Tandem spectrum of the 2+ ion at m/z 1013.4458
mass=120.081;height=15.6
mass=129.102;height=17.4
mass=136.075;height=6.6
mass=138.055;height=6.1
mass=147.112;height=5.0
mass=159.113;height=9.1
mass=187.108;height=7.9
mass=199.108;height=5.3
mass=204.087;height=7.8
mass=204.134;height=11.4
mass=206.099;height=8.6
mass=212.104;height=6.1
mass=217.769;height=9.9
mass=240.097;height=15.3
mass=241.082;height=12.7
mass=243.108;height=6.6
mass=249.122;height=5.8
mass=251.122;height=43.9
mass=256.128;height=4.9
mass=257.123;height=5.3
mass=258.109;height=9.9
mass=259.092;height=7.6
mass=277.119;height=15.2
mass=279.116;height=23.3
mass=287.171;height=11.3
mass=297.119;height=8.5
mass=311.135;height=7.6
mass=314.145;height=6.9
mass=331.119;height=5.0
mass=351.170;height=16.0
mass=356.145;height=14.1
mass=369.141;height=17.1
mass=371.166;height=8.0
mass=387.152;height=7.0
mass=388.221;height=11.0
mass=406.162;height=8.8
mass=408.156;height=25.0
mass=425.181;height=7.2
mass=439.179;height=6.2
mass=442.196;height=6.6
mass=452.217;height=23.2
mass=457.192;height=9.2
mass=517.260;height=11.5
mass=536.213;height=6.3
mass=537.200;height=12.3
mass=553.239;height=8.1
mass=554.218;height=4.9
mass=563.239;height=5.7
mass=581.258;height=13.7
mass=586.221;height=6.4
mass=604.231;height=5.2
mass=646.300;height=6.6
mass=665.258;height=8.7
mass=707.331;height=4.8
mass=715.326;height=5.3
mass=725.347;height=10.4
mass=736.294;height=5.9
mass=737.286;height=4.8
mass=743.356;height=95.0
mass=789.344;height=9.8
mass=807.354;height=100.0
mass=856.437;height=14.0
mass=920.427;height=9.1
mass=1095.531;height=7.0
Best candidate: MFEEQANQQIPEETM[+15.9949]GK
Match probability: 99%
Monoisotopic mass: 2024.8819 Da
Share of listed intensity explained: 78%
Residues the ladder does not order: M1-F2, N7-I10, P11-E12
Matched peaks:
120.081	F immonium
129.102	y1-18
147.112	y1
187.108	y2-17
204.134	y2
240.097	int(EQ-18)
241.082	int(EE-18)
243.108	int(NQ)
249.122	int(FE-28)
251.122	a2
257.123	int(QQ)
258.109	int(EQ)
259.092	int(EE)
277.119	int(FE)
279.116	b2
287.171	y3-64
314.145	int(QAN)
351.170	y3
356.145	int(PEE)
369.141	int(EEQ-18)
371.166	int(NQQ)
387.152	int(EEQ)
388.221	y4-64
406.162	int(FEE)
408.156	b3
452.217	y4
457.192	int(PEET)
517.260	y5-64
537.200	b4
581.258	y5
604.231	int(PEETM[+15.9949])
646.300	y6-64
665.258	b5
736.294	b6
743.356	y7-64
789.344	y7-18
807.354	y7
856.437	y8-64

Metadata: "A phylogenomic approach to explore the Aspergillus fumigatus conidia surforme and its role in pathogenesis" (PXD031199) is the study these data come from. Conditions of this sample: material: conidial surface peptides (trypsin shaving); medium: potato dextrose agar. The protease here was trypsin. The instrument in this experiment was Q Exactive HF.